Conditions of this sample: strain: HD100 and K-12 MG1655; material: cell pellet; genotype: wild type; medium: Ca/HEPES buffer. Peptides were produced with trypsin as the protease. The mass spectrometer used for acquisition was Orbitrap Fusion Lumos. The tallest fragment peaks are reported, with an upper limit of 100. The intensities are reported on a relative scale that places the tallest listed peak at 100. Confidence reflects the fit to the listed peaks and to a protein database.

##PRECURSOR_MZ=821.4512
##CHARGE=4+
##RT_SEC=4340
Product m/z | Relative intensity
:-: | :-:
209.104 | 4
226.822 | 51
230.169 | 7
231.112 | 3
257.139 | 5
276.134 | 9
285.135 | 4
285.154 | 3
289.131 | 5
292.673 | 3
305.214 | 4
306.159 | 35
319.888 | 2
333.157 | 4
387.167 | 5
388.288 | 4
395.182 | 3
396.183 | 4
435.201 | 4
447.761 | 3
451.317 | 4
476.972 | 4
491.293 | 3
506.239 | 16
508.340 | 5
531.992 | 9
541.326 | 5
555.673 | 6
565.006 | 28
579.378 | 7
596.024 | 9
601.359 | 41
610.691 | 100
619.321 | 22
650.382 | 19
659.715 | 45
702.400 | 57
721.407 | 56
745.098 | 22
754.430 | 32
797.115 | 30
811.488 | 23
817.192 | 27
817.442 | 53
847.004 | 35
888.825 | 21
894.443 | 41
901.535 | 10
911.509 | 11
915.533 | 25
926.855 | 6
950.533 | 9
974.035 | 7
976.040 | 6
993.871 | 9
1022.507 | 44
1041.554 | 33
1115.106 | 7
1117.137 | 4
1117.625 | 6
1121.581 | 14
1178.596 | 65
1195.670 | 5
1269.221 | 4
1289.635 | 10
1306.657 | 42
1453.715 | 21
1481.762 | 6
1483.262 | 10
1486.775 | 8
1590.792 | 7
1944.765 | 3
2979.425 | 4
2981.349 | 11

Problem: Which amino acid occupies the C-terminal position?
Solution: R, that is, arginine.

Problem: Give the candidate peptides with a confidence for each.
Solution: (+304.21)-GREQFGK(+304.21)PIAHFQGVQFQLAEMR (very strong)

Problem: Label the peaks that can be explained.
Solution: 209.104 (internal-AH), 257.139 (internal-HF-CO), 276.134 (internal-QF), 285.135 (internal-HF), 285.154 (internal-QGV), 289.131 (y2-NH3), 305.214 (whole tag), 306.159 (y2), 333.157 (internal-QFG), 435.201 (y3), 506.239 (y4), 541.326 (b9^3+), 565.006 (b10^3+), 610.691 (b11^3+), 619.321 (y5), 659.715 (b12^3+), 702.400 (b13^3+), 721.407 (b14^3+), 754.430 (b15^3+), 797.115 (b16^3+), 811.488 (b9^2+), 817.192 (prec-NH3^4+), 817.442 (prec-NH3^4+ isotope), 847.004 (b10^2+), 888.825 (b18^3+), 894.443 (y7), 915.533 (b11^2+), 1022.507 (y8), 1121.581 (y9), 1178.596 (y10), 1289.635 (y11-NH3), 1306.657 (y11), 1453.715 (y12), 1590.792 (y13)

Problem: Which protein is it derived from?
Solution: Short/branched chain specific acyl-CoA dehydrogenase, mitochondrial (Bd1973, Q6MLN4), residues 275 to 297.

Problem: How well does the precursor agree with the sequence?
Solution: That is an error of +0.5 ppm, since the calculated m/z is 821.4508.

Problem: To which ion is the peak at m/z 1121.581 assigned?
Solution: At m/z 1121.581: y9, corresponding to the last 9 residues (VQFQLAEMR), charge 1+.